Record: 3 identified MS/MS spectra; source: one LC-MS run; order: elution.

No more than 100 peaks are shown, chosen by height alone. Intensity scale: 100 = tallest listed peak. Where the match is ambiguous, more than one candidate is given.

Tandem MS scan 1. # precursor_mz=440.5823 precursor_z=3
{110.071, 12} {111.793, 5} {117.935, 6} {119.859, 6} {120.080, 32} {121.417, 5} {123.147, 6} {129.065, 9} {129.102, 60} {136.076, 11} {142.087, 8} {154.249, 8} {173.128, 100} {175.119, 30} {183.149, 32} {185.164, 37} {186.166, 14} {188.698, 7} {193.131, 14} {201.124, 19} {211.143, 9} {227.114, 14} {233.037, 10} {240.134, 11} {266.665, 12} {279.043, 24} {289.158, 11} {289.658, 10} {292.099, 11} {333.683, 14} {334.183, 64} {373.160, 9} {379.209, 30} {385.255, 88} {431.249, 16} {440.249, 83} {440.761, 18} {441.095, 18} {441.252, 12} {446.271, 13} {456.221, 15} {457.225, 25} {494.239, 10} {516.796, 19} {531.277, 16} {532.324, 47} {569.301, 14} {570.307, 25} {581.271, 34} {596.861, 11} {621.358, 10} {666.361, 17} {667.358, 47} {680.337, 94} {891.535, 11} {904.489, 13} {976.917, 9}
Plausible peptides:
1) SSLKDEKFPLR 0.99
Explained peaks:
y1+ 175.119
y3+ 385.255
y3++ 193.131
y4+ 532.324
y4++ 266.665
y7+ 904.489
y8++ 516.796
b5+ 531.277
imm F 120.080

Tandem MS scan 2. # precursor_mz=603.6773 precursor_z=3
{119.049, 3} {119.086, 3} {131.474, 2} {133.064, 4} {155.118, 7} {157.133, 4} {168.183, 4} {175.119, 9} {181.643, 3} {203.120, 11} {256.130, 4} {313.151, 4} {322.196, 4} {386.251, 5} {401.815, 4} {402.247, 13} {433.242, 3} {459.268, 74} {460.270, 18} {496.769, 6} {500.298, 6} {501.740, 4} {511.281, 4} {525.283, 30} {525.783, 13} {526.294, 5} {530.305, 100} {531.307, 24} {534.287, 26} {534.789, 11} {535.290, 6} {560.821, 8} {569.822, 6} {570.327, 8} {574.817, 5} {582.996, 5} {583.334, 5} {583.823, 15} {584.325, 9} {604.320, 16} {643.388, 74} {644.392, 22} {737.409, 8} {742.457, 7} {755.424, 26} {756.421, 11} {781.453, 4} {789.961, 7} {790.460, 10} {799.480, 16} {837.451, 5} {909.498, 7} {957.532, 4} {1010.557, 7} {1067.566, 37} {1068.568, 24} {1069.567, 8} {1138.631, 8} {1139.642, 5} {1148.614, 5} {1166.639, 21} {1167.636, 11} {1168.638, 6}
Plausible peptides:
1) VMLRPASPGTGVIAGGAVR 0.99
Explained peaks:
y1+ 175.119
y4+ 402.247
y5+ 459.268
y6+ 530.305
y7+ 643.388
y7++ 322.196
y8+ 742.457
y9+ 799.480
y17++ 789.961
b4+ 500.298
b7+ 755.424
b9+ 909.498
b10+ 1010.557
b11+ 1067.566
b11++ 534.287
b12+ 1166.639
b12++ 583.823
y17-NH3++ 781.453
b7-H2O+ 737.409
b10-H2O++ 496.769
b11-H2O++ 525.283
b12-H2O+ 1148.614
b12-H2O++ 574.817
a2+ 203.120
internal PAS 256.130
internal ASPG 313.151
y5+ iso1 460.270
b11-H2O++ iso1 525.783
y6+ iso1 531.307
b11++ iso1 534.789
b11++ iso2 535.290
b12++ iso1 584.325
y7+ iso1 644.392
b7+ iso1 756.421
y17++ iso1 790.460
b11+ iso1 1068.568
b11+ iso2 1069.567
b12+ iso1 1167.636
b12+ iso2 1168.638

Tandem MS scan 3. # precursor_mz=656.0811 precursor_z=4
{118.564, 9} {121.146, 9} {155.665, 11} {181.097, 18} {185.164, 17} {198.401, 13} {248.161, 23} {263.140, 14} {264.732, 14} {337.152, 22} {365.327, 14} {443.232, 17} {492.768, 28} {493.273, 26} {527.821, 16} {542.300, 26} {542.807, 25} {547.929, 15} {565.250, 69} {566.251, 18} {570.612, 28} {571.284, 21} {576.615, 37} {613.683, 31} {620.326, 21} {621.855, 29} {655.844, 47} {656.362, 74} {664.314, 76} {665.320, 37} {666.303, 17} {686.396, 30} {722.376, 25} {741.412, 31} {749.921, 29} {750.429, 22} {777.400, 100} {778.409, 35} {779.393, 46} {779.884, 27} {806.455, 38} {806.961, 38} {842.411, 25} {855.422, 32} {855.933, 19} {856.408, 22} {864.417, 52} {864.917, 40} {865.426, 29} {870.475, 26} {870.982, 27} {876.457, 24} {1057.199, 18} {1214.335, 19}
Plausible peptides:
1) LPSHALHEVVSSANDTSVIVSDDTK 0.90
Explained peaks:
y2+ 248.161
y5+ 565.250
y6+ 664.314
y7+ 777.400
y8+ 876.457
b8++ 443.232
b9++ 492.768
b10++ 542.300
b15++ 779.393
b12-H2O++ 620.326
b17-H2O++ 864.417
b9++ iso1 493.273
y5+ iso1 566.251
y6+ iso1 665.320
y7+ iso1 778.409
b17-H2O++ iso1 864.917
b17-H2O++ iso2 865.426

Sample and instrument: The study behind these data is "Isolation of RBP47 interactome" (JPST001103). Derived from Arabidopsis thaliana. The study asks whether the stress granule protein TSN acts as a scaffold for stress granule composition in Arabidopsis. GFP-RBP47 protein complexes were immunoprecipitated from leaves of wild-type and tsn1 tsn2 double knockout plants under normal (23°C) or heat stress (39°C, 60 min) conditions. Free-GFP plants were the control, with two biological replicates. Experimental condition: material: leaf; extract: anti-GFP immunoprecipitate, on-bead tryptic digest. Protein digestion was performed with trypsin. Mass spectrometer: LTQ Orbitrap.